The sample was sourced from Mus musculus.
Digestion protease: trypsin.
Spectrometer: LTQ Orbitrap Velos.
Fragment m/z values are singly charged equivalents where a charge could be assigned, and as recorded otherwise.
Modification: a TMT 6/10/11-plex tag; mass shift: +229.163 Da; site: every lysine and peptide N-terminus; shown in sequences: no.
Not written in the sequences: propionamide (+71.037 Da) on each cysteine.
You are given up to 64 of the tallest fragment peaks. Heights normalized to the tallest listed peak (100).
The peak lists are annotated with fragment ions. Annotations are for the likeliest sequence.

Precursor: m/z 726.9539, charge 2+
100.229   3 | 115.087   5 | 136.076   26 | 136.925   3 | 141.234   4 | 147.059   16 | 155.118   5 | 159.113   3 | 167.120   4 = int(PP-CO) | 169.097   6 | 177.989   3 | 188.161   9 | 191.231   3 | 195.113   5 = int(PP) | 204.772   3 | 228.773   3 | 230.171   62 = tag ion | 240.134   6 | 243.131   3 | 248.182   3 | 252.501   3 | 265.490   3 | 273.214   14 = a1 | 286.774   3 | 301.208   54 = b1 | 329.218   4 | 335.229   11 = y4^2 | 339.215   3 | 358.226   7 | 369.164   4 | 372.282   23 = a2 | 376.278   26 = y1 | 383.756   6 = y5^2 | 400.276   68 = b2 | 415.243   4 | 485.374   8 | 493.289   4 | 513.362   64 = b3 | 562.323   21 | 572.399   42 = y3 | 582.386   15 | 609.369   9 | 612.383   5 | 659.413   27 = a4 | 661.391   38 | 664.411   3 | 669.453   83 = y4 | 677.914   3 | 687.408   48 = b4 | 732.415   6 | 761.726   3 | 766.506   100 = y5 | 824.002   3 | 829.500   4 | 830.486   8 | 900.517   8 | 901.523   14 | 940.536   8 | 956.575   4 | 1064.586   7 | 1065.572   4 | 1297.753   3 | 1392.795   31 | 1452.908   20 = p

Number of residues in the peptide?
9 amino acid residues.

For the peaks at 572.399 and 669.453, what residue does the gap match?
Here the gap is 97.054, a match for proline (P) with its residue mass of 97.053.

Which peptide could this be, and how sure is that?
AVLCPPPVK, confident, 99%

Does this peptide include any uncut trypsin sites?
No.

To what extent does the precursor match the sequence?
The mass error is -0.5 ppm, as the calculated m/z is 726.9543.

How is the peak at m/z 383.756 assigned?
m/z 383.756 represents y5^2, namely the last 5 residues (PPPVK), charge 2+.

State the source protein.
Ras-related C3 botulinum toxin substrate 1 (Rac1, P63001), residues 175 to 183; the same sequence is also encoded elsewhere (other genes: 1).